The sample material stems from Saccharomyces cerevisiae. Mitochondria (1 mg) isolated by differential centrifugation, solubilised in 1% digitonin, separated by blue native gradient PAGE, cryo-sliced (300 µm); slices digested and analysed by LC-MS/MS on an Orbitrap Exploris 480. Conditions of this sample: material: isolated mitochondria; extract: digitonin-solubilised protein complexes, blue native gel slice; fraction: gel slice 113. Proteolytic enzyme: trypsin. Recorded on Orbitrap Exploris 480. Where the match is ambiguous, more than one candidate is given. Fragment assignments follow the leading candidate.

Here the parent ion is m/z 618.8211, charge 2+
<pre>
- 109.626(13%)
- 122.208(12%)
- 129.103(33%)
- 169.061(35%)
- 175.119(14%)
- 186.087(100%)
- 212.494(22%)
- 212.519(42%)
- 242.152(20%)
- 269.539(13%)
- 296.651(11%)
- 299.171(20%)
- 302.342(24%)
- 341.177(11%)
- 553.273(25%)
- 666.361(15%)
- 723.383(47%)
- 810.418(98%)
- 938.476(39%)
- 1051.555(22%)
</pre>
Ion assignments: {"y1 +R": 175.119, "y4 +SYQ": 553.273, "y5 +L": 666.361, "y6 +G": 723.383, "y7 +S": 810.418, "y8 +Q": 938.476, "y9 +L": 1051.555, "b2 +GQ": 186.087, "b3 +L": 299.171, "b2-NH3": 169.061, "internal QL": 242.152}
Leading candidate: GQLQSGLSYQR
Match confidence: very high, 99%
PTMs: none
Precursor mass error: +1.5 ppm
Intensity explained: 71%
Backbone bonds with an ion: 7 of 10
Measured neutral mass: 1235.628 Da
Order taken from the database: G1-Q2, S8-Q10